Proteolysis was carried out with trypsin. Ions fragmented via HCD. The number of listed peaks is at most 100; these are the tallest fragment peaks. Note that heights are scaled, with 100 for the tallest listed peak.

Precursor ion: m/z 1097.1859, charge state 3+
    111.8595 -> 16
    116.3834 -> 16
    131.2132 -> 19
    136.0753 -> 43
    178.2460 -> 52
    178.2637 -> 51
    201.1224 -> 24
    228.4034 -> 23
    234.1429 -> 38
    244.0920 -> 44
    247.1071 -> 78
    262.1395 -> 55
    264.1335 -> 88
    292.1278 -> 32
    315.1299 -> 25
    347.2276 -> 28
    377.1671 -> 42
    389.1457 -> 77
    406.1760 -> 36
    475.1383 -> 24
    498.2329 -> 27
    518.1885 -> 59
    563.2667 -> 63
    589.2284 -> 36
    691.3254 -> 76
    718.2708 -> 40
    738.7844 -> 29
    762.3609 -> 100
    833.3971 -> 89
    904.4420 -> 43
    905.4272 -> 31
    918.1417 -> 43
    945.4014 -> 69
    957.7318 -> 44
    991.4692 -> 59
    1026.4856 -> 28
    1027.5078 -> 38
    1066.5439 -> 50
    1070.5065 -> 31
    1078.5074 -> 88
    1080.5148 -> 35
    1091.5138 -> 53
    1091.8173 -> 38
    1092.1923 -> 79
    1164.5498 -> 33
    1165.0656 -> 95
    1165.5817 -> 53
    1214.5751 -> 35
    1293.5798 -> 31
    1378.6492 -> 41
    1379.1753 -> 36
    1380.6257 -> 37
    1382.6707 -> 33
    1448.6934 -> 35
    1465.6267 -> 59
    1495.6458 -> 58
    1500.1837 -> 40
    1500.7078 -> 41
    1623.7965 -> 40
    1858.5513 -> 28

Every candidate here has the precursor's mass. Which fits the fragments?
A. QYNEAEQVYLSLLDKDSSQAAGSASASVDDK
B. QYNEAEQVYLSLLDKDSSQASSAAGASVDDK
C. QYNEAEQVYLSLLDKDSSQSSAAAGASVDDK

Best fit: C
Matched b and y ions per candidate: 11 for A, 14 for B and 16 for C.

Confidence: 99%
Fragment assignments: {"imm Y": 136.0753, "internal LS": 201.1224, "internal NE": 244.0920, "y2": 262.1395, "a2": 264.1335, "b2": 292.1278, "internal NEA": 315.1299, "y3": 377.1671, "b3-NH3": 389.1457, "b3": 406.1760, "b4-NH3": 518.1885, "y5": 563.2667, "b5-NH3": 589.2284, "y7": 691.3254, "b6-NH3": 718.2708, "y8": 762.3609, "y9": 833.3971, "y10": 904.4420, "b8-NH3": 945.4014, "y11": 991.4692, "y21^2": 1026.4856, "y12": 1078.5074, "parent-NH3^3": 1091.5138, "y23^2": 1164.5498, "y14": 1293.5798, "y15": 1380.6257, "b28-NH3^2": 1448.6934, "y16": 1495.6458}